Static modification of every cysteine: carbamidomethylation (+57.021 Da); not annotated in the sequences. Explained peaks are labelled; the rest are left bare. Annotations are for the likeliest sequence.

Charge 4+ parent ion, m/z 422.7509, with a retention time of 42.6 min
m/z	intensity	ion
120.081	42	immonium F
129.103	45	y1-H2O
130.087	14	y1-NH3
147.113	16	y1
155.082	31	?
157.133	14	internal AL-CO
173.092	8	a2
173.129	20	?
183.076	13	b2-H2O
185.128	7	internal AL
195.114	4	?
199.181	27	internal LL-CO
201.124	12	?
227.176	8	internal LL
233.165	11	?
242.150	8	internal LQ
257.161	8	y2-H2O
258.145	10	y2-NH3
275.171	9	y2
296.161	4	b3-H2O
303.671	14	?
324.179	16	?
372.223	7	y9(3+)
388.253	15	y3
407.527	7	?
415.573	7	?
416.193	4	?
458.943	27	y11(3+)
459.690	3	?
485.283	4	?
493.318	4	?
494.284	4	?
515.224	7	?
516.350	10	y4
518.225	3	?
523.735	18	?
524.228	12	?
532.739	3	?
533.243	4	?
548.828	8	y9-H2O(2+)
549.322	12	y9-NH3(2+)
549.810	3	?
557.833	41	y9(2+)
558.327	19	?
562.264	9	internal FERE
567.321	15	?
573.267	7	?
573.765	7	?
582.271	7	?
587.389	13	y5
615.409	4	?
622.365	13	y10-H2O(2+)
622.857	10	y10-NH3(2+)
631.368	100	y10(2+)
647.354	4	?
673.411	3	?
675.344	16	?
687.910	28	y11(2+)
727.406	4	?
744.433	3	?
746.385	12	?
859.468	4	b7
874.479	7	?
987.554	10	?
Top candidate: EALLFEREIAKLQK [99%]
Molecular formula: C77H130N20O22
Monoisotopic mass: 1686.9669 Da
Error: +4.5 ppm
Observed mass: 1686.974 Da
Order taken from the database: E1-L3, E6-R7, E8-I9

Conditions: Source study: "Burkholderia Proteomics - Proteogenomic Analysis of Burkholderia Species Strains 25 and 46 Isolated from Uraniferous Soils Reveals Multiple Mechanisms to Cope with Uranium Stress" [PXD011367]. Biological source: Burkholderia sp. H5.7(2011). Conditions of this sample: strain: SRS-46; genome: SAMN08567954; material: cells; treatment: uranyl nitrate; dose: 1000 µM uranium; time: 1 day; medium: 4 M medium with 0.04% yeast extract. Proteolytic enzyme: trypsin. Mass spectrometer used: Q Exactive.